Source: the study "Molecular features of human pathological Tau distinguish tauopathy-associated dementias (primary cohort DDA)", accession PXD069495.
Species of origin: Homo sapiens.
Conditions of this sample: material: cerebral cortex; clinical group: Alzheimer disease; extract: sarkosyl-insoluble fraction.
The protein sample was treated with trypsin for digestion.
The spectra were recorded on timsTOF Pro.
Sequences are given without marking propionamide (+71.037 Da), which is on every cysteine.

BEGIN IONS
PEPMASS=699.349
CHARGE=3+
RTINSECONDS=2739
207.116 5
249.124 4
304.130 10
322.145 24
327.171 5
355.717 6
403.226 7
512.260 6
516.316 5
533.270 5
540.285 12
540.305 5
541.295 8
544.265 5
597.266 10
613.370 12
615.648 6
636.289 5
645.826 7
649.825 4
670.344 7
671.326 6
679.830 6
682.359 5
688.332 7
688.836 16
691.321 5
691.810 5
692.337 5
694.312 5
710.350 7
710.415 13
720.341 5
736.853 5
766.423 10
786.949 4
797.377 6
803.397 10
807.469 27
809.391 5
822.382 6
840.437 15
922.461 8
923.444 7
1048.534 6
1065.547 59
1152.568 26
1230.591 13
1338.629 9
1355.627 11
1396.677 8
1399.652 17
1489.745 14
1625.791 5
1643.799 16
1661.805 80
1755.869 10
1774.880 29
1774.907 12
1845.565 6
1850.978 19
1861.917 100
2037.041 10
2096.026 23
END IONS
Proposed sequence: SFSLGDLSHSPQTAQHVER, probability 0.99
PTMs: none
Elemental formula: C89H138N28O31
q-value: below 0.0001
From protein: Coiled-coil domain-containing protein 177 (CCDC177, Q9NQR7)
Residues: 302-320
Measured neutral mass: 2095.025 Da
Stretches of unproven order: S1-F2, G5-D6, S8-H9, P11-Q12, T13-Q15, V17-R19
Fragment annotation:
207.116 a2
304.130 b3-H2O
322.145 b3
403.226 y3
533.270 y9^2
540.285 y4
679.830 y12-H2O^2
688.836 y12^2
736.853 y13-NH3^2
822.382 y15-H2O^2
840.437 y7
922.461 y17-H2O^2
1048.534 y9-NH3
1065.547 y9
1152.568 y10
1489.745 y13
1643.799 y15-H2O
1661.805 y15
1774.880 y16
1861.917 y17